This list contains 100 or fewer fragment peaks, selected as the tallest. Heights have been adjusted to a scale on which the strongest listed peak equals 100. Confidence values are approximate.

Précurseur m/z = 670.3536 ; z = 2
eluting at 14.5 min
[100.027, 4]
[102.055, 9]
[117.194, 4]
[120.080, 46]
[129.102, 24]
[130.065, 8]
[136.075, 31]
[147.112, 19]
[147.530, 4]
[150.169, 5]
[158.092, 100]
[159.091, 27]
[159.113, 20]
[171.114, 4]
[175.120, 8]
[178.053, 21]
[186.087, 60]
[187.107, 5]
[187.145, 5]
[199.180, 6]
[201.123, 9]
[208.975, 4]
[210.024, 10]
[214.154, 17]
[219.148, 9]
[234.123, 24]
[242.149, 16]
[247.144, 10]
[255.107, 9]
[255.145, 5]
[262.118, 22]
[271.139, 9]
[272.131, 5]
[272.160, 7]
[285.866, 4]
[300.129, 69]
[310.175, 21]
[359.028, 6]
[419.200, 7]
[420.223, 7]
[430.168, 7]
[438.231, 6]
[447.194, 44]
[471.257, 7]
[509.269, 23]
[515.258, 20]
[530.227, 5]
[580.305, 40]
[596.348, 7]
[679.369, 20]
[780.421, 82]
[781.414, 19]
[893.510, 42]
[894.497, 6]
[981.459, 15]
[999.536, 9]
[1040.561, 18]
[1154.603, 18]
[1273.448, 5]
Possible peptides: {"(cam)-GANFITVAAQYK": 0.70}
Peaks accounted for: 120.080: imm(F), 129.102: y1-H2O, 136.075: imm(Y), 147.112: y1, 158.092: a2, 171.114: internal-VA, 186.087: b2, 201.123: internal-TV, 234.123: internal-NF-CO, 242.149: internal-VAA, 262.118: internal-NF, 271.139: internal-AAQ, 272.131: a3, 272.160: internal-TVA, 300.129: b3, 310.175: y2, 419.200: a4, 420.223: y3-H2O, 430.168: b4-NH3, 438.231: y3, 447.194: b4, 509.269: y4, 580.305: y5, 679.369: y6, 780.421: y7, 893.510: y8, 1040.561: y9, 1154.603: y10

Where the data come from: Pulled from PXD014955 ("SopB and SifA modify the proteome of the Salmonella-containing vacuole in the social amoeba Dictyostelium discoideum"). The study covers Dictyostelium discoideum and Salmonella enterica subsp. enterica serovar Typhimurium str. 14028S. Recorded for this sample: fraction: gel slice 1. Peptides were produced with trypsin as the protease. Instrument: Q Exactive; fragmentation: HCD.